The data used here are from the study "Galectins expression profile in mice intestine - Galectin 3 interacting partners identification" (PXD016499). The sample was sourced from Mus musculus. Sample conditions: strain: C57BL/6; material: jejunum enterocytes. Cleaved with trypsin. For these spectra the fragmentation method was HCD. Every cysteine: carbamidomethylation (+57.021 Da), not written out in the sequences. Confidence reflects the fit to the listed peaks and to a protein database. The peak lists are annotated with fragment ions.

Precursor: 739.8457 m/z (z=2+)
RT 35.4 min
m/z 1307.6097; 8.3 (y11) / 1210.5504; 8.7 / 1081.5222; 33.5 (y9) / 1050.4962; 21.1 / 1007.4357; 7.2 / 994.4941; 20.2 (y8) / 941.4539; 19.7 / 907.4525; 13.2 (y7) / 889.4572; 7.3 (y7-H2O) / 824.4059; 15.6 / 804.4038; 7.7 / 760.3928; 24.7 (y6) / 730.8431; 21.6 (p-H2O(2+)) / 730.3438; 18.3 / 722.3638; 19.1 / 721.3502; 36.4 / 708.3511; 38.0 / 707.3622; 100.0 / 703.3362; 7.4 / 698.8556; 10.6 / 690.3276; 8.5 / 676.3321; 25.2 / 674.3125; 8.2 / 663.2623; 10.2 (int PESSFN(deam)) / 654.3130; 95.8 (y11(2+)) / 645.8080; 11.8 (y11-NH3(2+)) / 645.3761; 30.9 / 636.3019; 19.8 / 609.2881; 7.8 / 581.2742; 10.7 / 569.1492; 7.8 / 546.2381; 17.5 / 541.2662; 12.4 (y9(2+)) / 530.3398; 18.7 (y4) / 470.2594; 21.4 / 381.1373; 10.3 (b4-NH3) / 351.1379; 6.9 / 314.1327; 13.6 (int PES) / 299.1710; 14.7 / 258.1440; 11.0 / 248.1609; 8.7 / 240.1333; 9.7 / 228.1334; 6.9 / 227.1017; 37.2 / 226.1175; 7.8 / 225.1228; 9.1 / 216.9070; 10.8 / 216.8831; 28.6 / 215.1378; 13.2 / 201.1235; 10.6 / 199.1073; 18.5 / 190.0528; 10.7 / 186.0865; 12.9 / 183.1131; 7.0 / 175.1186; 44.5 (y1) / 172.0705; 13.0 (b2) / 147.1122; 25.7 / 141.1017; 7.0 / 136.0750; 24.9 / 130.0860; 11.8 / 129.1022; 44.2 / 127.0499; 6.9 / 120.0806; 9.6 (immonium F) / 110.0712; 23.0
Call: GNPESSFN(deam)DKNLR
Confidence in the match: very high
Explained intensity: 31%
Order not shown by the fragments: G1-N2, P3-E4, N8-D9, K10-L12